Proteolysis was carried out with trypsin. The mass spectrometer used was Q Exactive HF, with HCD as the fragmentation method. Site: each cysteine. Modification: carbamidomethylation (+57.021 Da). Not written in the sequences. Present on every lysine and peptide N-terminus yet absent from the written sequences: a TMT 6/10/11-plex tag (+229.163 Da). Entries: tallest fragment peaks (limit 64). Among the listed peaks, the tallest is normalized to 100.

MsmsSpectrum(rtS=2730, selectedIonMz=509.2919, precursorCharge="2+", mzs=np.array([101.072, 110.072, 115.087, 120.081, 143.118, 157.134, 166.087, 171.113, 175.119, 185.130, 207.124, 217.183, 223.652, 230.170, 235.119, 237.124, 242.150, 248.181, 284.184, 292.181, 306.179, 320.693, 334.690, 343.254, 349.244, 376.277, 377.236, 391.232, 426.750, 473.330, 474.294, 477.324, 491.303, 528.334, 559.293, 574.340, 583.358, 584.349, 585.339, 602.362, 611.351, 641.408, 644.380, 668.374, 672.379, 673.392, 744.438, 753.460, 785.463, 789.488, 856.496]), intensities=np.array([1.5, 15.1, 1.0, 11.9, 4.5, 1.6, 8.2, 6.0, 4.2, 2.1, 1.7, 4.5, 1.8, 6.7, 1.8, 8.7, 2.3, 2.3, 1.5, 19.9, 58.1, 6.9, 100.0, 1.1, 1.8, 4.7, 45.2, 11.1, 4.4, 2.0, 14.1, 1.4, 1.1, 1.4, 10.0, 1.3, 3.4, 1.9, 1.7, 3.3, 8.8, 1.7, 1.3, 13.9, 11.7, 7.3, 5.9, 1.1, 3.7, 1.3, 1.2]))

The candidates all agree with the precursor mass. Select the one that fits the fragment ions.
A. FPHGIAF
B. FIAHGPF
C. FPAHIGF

Pick A, FPHGIAF. Matches among the b and y ions: 9 for A, 3 for B and 4 for C.

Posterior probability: 0.98
Marked peaks: 166.087 -> y1; 237.124 -> y2; 377.236 -> b1; 474.294 -> b2; 611.351 -> b3; 668.374 -> b4; 334.690 -> b4^2; 391.232 -> b5^2; 426.750 -> b6^2; 349.244 -> a1; 583.358 -> a3; 143.118 -> GI-CO internal; 157.134 -> IA-CO internal; 171.113 -> GI internal; 185.130 -> IA internal; 207.124 -> PH-CO internal; 235.119 -> PH internal; 242.150 -> GIA internal; 110.072 -> imm H; 120.081 -> imm F; 230.170 -> whole tag